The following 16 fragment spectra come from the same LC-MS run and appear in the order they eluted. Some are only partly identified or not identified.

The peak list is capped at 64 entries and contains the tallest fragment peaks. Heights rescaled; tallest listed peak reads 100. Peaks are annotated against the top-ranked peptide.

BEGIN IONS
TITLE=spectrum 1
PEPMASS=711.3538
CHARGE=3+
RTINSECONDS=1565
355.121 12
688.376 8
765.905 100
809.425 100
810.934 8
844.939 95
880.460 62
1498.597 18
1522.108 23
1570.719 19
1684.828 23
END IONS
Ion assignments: 765.905 is y14^2 | 809.425 is y15^2 +S | 844.939 is y16^2 +A | 880.460 is y17^2 +A | 355.121 is b4-H2O
Peptide: EDGAAASPSPSSRPASVVQYR
Confidence: possible, 60%
Not ruled out: another sequence or form (possible, 40%)

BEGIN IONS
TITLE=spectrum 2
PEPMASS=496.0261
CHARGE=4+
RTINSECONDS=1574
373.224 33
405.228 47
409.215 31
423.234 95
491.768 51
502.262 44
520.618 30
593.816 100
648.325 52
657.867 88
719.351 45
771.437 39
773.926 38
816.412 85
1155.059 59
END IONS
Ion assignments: 648.325 is y6 | 719.351 is y7 +A | 816.412 is y8 +P | 593.816 is y11^2 +LEK | 657.867 is y12^2 +K | 423.234 is b4 | 405.228 is b4-H2O | 491.768 is p-NH3^4 | 373.224 is int. PFK
Peptide: HATIPFKLEKPASTESPK
Confidence: probable, 90%
Calculated monoisotopic mass: 1980.0680 Da
Order not fixed by the main ion series: H1-I4, P5-F6, L8-K10, S13-K18

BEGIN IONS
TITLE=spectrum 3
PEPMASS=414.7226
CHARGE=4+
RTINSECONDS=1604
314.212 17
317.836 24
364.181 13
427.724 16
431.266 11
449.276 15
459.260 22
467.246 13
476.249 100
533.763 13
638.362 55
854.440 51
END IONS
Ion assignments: 638.362 is y5 | 854.440 is y7 +SE | 427.724 is y7^2 | 476.249 is y8^2 +P | 317.836 is y8^3 | 533.763 is y9^2 +D | 314.212 is b3 +ILS | 467.246 is y8-H2O^2 | 459.260 is b4-H2O
Peptide: ILSYLDPSEPKHEK
Confidence: probable, 90%
Calculated monoisotopic mass: 1654.8566 Da
Order not fixed by the main ion series: I1-S3, Y4-L5, S8-E9, P10-K14

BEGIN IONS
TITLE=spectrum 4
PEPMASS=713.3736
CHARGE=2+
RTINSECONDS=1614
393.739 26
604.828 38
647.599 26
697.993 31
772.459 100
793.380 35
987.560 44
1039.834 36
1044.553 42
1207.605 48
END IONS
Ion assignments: 772.459 is y7 | 987.560 is y9 +TN | 1044.553 is y10 +G
Peptide: AFYGTNPADTKLK
Confidence: probable, 90%
Calculated monoisotopic mass: 1424.7300 Da
Order not fixed by the main ion series: A1-Y3, T5-N6, P7-K13

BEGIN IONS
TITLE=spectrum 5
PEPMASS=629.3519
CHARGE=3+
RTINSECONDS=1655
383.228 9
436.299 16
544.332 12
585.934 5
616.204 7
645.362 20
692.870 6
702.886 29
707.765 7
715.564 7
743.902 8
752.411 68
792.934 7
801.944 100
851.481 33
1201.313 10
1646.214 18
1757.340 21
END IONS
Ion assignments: 436.299 is y7^2 | 544.332 is y9^2 +TD | 645.362 is y11^2 +SD | 702.886 is y12^2 +D | 752.411 is y13^2 +V | 801.944 is y14^2 +V | 851.481 is y15^2 +V | 383.228 is b4 | 743.902 is y13-NH3^2 | 792.934 is y14-H2O^2
Peptide: SPVVVDSDTDLKVTVRR
Confidence: probable, 90%
Calculated monoisotopic mass: 1885.0269 Da
Order not fixed by the main ion series: S1-P2, S7-D8, T9-D10, L11-R17

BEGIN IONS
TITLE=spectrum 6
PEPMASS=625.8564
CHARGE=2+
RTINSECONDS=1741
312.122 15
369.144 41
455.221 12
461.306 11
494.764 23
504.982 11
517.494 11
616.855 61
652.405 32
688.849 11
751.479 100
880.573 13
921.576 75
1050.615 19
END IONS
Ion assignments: 652.405 is y5 | 751.479 is y6 +V | 921.576 is y8 +GI | 1050.615 is y9 +E | 312.122 is b3-H2O | 369.144 is b4-H2O | 616.855 is p-H2O^2
Peptide: EAEGIVTYLKK
Confidence: probable, 90%
Calculated monoisotopic mass: 1249.6918 Da
Order not fixed by the main ion series: E1-A2, G4-I5, T7-K11

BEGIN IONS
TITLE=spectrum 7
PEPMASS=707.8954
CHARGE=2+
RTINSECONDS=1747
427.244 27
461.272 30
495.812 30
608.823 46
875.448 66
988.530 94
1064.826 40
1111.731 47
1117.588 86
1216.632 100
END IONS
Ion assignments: 461.272 is y4 | 875.448 is y8 | 988.530 is y9 +L | 1216.632 is y11 +VE | 608.823 is y11^2
Peptide: VVVELGDEIDAKK
Confidence: probable, 90%
Calculated monoisotopic mass: 1413.7715 Da
Order not fixed by the main ion series: V3-E4, G6-I9, D10-K13

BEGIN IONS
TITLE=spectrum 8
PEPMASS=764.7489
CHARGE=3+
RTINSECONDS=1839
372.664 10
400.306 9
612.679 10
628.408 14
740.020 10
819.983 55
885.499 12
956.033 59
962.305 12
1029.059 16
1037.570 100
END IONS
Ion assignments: 628.408 is y6 | 885.499 is y9 +ADA | 819.983 is y16^2 | 956.033 is y19^2 +GTN | 1037.570 is y20^2 +Y | 1029.059 is y20-NH3^2
Peptide: AFYGTNPADTKLKADAPGLITK
Confidence: possible, 60%
Not ruled out: another sequence or form (possible, 40%)

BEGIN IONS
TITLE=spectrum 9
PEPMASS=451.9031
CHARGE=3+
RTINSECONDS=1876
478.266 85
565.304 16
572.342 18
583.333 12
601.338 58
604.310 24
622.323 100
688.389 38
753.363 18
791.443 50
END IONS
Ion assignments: 478.266 is y4 | 565.304 is y5 +S | 622.323 is y6 +G | 753.363 is y7 +M | 601.338 is b5 | 604.310 is y6-H2O | 583.333 is b5-H2O
Peptide: KVLMEMGSPFSK
Confidence: probable, 90%
Calculated monoisotopic mass: 1352.6832 Da
Protein: Glutamate--glyoxylate aminotransferase 1 (GGAT1, Q9LR30)
Order not fixed by the main ion series: K1-E5, P9-K12

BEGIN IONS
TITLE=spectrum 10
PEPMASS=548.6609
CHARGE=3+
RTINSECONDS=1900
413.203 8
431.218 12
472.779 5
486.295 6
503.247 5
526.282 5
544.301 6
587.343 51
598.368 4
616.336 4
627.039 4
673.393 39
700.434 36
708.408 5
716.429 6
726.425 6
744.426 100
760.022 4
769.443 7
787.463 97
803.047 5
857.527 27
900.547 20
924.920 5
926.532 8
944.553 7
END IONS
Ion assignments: 486.295 is y4 | 587.343 is y5 +T | 700.434 is y6 +L | 787.463 is y7 +S | 900.547 is y8 +L | 673.393 is b7 | 744.426 is b8 +A | 857.527 is b9 +L | 944.553 is b10 +S | 472.779 is b10^2 | 769.443 is y7-H2O | 598.368 is b6-H2O | 726.425 is b8-H2O | 926.532 is b10-H2O | 431.218 is int. SLTE
Peptide: KIVSSTGALSLTEIPK
Confidence: probable, 90%
Calculated monoisotopic mass: 1642.9505 Da
Order not fixed by the main ion series: K1-G7, E13-K16

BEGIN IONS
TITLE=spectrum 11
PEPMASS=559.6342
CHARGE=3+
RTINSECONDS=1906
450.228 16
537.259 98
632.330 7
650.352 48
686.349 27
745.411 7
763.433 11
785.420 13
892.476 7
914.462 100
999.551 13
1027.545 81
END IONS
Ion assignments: 450.228 is y4 | 537.259 is y5 +S | 650.352 is y6 +I | 763.433 is y7 +L | 892.476 is y8 +E | 686.349 is b6 | 785.420 is b7 +V | 914.462 is b8 +E | 1027.545 is b9 +L | 999.551 is a9
Peptide: TELRADVELISSSTR
Confidence: probable, 90%
Calculated monoisotopic mass: 1675.8741 Da
Order not fixed by the main ion series: T1-D6, S12-R15

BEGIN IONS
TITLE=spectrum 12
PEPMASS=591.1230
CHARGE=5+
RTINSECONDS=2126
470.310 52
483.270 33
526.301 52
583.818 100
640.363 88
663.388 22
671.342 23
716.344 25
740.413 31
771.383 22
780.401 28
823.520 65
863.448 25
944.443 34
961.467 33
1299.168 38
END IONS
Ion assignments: 470.310 is y4 | 823.520 is y7 +PQK | 526.301 is y9^2 +NN | 583.818 is y10^2 +D | 640.363 is y11^2 +L | 740.413 is y13^2 +SI | 944.443 is b8 | 780.401 is b14^2 | 671.342 is b12-H2O^2 | 771.383 is b14-H2O^2
Peptide: DTRVDLEDKISSLSILDNNPQKPVVR
Confidence: probable, 90%
Calculated monoisotopic mass: 2950.5724 Da
Order not fixed by the main ion series: D1-D8, K9-L13, P20-K22, P23-R26

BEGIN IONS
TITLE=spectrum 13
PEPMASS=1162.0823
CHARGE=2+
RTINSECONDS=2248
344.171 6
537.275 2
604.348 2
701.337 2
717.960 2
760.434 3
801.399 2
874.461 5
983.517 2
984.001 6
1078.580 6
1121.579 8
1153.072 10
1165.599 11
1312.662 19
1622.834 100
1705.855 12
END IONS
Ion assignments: 604.348 is y6 | 760.434 is y8 +GV | 874.461 is y9 +N | 1078.580 is y11 +GF | 1165.599 is y12 +S | 1312.662 is y13 +F | 1622.834 is y16 +PNV | 701.337 is b7 | 537.275 is b6-NH3 | 1153.072 is p-H2O^2
Peptide: QTGAPVM[+15.9949]PNVFSGFNGVTASVAR
Confidence: probable, 90%
Calculated monoisotopic mass: 2322.1427 Da
Order not fixed by the main ion series: Q1-M7, P8-V10, G13-F14, G16-V17, T18-R23

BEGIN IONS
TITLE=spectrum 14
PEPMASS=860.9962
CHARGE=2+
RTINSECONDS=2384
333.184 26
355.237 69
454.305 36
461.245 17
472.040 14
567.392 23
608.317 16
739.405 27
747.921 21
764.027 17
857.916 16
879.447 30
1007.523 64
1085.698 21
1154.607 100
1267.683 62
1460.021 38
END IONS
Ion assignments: 461.245 is y3 +QWK | 608.317 is y4 +F | 879.447 is y7 +DGV | 1007.523 is y8 +K | 1154.607 is y9 +F | 1267.683 is y10 +L | 747.921 is y12^2 +QV | 355.237 is b3 +LIQ | 454.305 is b4 +V | 567.392 is b5 +L | 739.405 is y12-NH3^2
Peptide: LIQVLFKDGVFQWK
Confidence: confident, 99%
Calculated monoisotopic mass: 1719.9712 Da
Order not fixed by the main ion series: D8-V10, Q12-K14

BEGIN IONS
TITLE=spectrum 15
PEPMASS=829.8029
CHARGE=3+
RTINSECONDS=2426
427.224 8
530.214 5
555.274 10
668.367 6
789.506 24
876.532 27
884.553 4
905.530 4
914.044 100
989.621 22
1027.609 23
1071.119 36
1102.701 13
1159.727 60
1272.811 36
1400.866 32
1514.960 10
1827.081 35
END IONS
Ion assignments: 789.506 is y6 | 876.532 is y7 +S | 989.621 is y8 +L | 1102.701 is y9 +L | 1159.727 is y10 +G | 1272.811 is y11 +L | 1400.866 is y12 +Q | 1827.081 is y16 | 914.044 is y16^2 | 1027.609 is y19^2 +GGL | 1071.119 is y20^2 +S | 905.530 is y16-NH3^2 | 427.224 is int. LPSE | 668.367 is int. PSELQL
Peptide: STSASGGLPSELQLGLLSPLYLRK
Confidence: probable, 90%
Calculated monoisotopic mass: 2486.3744 Da
Order not fixed by the main ion series: S1-A4, G6-L8, P9-L12, P19-K24

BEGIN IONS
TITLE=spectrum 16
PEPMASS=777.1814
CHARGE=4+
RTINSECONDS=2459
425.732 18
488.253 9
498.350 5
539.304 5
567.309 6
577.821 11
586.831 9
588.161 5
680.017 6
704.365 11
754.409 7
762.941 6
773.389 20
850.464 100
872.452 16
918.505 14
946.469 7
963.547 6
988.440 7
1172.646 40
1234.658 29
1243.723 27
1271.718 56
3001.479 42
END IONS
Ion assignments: 850.464 is y8 | 425.732 is y8^2 | 963.547 is y9 +I | 1234.658 is y12 +GDV | 1172.646 is b10 | 586.831 is b10^2 | 1271.718 is b11 +V | 762.941 is b14^2 +PGV | 577.821 is b10-H2O^2 | 754.409 is b14-NH3^2 | 1243.723 is a11 | 488.253 is int. PGVYA
Peptide: ILVNDRFLSNVPGVYAIGDVIPGPMLAHK
Confidence: possible, 60%
Not ruled out: another sequence or form (possible, 40%)

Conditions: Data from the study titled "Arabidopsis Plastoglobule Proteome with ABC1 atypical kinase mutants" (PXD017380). Sample from Arabidopsis thaliana. Conditions of this sample: strain: Col-0; time: 2.5 weeks growth; medium: soil, 16 hour photoperiod. Protein cleavage by trypsin. Spectra were acquired on Q Exactive.